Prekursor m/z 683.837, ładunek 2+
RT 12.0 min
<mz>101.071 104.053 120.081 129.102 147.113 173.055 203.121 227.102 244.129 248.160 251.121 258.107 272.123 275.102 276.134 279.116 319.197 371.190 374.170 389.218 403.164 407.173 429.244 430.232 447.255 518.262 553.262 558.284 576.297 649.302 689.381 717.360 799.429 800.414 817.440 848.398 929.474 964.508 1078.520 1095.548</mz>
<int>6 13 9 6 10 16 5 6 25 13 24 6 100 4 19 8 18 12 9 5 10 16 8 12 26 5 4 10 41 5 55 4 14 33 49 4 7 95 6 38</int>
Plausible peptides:
#1 DGVMFQIEQATK [0.99]
Modified residues: none
Calculated mass: 1365.6599 Da
Backbone bonds with an ion: 10 of 11
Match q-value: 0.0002
Measured neutral mass: 1365.659 Da
Assignments:
imm(Q) 101.07
imm(M) 104.05
imm(F) 120.08
y1-H2O 129.10
y1 147.11
b2 173.06
a3 244.13
y2 248.16
internal MF-CO 251.12
internal EQ 258.11
b3 272.12
internal FQ 276.13
internal MF 279.12
y3 319.20
internal QIE 371.19
internal FQI 389.22
b4 403.16
internal MFQ 407.17
y4-H2O 429.24
y4-NH3 430.23
y4 447.26
internal FQIE 518.26
y5-H2O 558.28
y5 576.30
y6 689.38
y7-H2O 799.43
y7-NH3 800.41
y7 817.44
y8 964.51
y9-NH3 1078.52
y9 1095.55

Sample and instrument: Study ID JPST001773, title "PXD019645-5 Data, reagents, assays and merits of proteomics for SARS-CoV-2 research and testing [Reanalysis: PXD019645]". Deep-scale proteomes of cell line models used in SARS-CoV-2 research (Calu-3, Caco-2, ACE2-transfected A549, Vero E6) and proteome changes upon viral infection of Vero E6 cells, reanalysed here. The peptides result from digestion with trypsin. Measurements were performed with Orbitrap Fusion Lumos as the instrument.